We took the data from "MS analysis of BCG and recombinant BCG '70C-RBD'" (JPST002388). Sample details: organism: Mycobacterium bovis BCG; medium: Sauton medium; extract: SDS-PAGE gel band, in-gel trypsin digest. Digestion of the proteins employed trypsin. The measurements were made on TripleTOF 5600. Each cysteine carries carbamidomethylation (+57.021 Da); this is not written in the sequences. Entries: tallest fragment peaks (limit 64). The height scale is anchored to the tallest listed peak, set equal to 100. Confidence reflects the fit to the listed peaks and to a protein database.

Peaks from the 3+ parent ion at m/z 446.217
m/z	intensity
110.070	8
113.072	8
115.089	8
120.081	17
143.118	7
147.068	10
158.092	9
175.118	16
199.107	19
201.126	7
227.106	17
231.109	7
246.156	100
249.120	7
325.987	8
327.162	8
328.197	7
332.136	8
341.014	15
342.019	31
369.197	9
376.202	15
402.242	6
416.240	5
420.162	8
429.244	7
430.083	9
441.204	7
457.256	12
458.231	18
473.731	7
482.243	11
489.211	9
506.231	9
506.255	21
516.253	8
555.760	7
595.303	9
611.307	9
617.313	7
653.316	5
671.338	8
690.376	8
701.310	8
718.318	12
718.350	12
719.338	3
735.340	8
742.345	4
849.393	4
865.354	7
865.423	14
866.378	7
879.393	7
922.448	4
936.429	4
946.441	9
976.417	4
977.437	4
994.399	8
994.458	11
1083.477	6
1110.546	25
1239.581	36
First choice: PEFPDRHPDAR [secure, 99%]
PTMs: none
Theoretical neutral mass: 1335.6320 Da
Explained intensity: 51%
Neutral mass: 1335.629 Da
Termini: one end was not made by the enzyme
Residues the ladder does not order: P4-D5, P8-D9
Fragment assignments:
246.156 → y2
1239.581 → y10
1110.546 → y9
199.107 → a2
458.231 → y4
227.106 → b2
120.081 → imm F
175.118 → y1
376.202 → y6²⁺
718.318 → internal PDRHPD
482.243 → y8²⁺
946.441 → y8-NH3
158.092 → y1-NH3
611.307 → y10-H2O²⁺
595.303 → y5
110.070 → imm H
516.253 → internal FPDR
441.204 → y4-NH3
473.731 → y8-NH3²⁺
555.760 → y9²⁺
879.393 → b7
742.345 → b6
849.393 → y7-NH3